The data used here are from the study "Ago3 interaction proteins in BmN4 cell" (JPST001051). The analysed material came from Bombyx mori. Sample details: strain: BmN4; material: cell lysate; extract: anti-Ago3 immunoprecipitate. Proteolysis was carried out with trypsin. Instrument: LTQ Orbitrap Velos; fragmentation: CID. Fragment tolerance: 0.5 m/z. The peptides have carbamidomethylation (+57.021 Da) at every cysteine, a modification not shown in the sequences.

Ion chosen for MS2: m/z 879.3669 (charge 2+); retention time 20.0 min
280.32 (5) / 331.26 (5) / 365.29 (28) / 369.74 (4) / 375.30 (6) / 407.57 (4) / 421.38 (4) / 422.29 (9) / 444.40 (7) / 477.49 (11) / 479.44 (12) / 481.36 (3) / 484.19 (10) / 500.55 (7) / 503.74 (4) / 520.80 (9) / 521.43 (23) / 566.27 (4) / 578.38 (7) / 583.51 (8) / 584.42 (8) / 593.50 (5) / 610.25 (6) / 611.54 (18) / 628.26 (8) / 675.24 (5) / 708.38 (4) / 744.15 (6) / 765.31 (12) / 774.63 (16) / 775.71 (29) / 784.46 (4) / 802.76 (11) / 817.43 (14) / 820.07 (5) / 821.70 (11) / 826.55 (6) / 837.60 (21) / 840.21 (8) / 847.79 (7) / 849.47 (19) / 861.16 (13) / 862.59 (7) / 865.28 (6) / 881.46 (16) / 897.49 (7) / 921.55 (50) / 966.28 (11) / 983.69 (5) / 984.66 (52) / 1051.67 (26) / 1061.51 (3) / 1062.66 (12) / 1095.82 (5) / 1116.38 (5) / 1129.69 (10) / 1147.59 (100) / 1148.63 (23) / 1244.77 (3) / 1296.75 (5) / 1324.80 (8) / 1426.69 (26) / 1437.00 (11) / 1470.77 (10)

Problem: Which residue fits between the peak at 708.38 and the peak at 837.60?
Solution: Gap: 129.22 | Match: glutamate (E) | Residue mass: 129.04

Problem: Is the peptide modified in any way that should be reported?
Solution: No, none.

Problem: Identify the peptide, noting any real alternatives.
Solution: GFCFVYFEDMEDAK
Match probability: 99%

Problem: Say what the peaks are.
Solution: y6+ = 708.38; y7+ = 837.60; y8+ = 984.66; y9+ = 1147.59; b3+ = 365.29; b5+ = 611.54; b6+ = 774.63; b7+ = 921.55; b10+ = 1296.75; y4-H2O+ = 444.40; y9-H2O+ = 1129.69; a5+ = 583.51; y8-H2O++ or a4+ = 484.19; y9+ 13C = 1148.63